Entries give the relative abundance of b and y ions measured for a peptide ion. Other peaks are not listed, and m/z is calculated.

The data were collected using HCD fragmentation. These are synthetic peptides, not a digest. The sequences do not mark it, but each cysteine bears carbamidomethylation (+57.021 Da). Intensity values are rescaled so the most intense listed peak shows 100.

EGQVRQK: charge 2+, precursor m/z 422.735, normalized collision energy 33
147.113 95 y1
187.071 10 b2
275.171 12 y2
315.130 14 b3
358.214 55 y6²⁺
431.272 100 y3
530.341 99 y4
570.299 23 b5
658.399 20 y5
698.358 31 b6
715.421 47 y6

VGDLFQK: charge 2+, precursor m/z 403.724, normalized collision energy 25
147.113 4 y1
157.097 12 b2
272.124 7 b3
275.171 5 y2
385.208 1 b4
422.240 9 y3
535.324 11 y4
650.351 26 y5
707.372 100 y6

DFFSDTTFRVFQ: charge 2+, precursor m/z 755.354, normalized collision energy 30
147.076 49 y1
263.103 100 b2
294.145 31 y2
410.171 24 b3
696.383 29 y5
797.430 32 y6
898.478 42 y7
1013.505 38 y8
1100.537 79 y9
1117.495 19 b9
1247.605 24 y10

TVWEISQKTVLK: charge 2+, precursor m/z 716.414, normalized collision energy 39
147.113 74 y1
201.123 88 b2
260.197 65 y2
359.265 19 y3
387.203 43 b3
402.253 7 y7²⁺
460.313 58 y4
516.245 52 b4
588.408 40 y5
616.356 9 y10²⁺
716.466 26 y6
803.499 100 y7
916.583 83 y8
972.515 20 b8
1045.625 68 y9
1073.563 6 b9
1231.704 45 y10

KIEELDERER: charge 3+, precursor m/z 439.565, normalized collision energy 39
175.119 27 y1
230.635 19 y3²⁺
295.156 100 y4²⁺
304.162 15 y2
352.670 6 y5²⁺
409.212 14 y6²⁺
460.263 3 y3
473.733 17 y7²⁺
538.254 33 y8²⁺
589.305 5 y4
594.796 32 y9²⁺
704.332 3 y5
946.459 1 y7

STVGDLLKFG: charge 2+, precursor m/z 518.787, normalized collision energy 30
189.087 77 b2
223.108 51 y2
345.177 3 b4
351.203 64 y3
424.747 11 y8²⁺
460.204 4 b5
464.287 24 y4
573.288 6 b6
577.371 16 y5
686.372 5 b7
692.398 20 y6
749.419 100 y7
848.488 57 y8